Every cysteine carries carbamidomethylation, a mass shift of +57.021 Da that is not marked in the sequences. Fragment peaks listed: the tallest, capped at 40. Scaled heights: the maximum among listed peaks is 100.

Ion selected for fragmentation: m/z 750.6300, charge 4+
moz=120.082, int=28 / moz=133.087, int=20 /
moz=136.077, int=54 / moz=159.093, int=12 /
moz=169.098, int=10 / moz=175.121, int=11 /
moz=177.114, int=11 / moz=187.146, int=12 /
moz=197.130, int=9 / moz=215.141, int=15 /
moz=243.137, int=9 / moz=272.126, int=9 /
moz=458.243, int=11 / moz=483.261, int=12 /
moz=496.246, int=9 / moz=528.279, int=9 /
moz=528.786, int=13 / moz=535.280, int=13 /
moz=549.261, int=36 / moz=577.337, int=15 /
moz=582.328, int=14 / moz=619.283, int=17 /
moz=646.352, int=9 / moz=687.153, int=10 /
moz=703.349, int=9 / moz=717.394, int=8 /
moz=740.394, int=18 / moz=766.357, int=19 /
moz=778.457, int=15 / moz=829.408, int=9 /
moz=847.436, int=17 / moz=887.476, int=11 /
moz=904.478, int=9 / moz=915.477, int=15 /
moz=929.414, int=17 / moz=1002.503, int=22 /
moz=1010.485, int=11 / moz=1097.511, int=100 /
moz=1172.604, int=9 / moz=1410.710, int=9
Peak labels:
y1 +R: 175.121
y5: 619.283
y6 +F: 766.357
y7 +Y: 929.414
y9 +PA: 1097.511
y9 2+: 549.261
int. PA: 169.098
int. VP: 197.130
int. AEA: 272.126
F immonium: 120.082
Y immonium: 136.077
Best hit: [Carbamyl]-EIAEAYLGKTVTNAVVTVPAYFNDSQR
Probability: 0.45
Next best: EIAEAYLGK[Carbamyl]TVTNAVVTVPAYFNDSQR 0.10; anything else 0.45
Localization is not certain.

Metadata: In terms of species, the sample is from Homo sapiens. The protease here was trypsin. The method of fragmentation was HCD.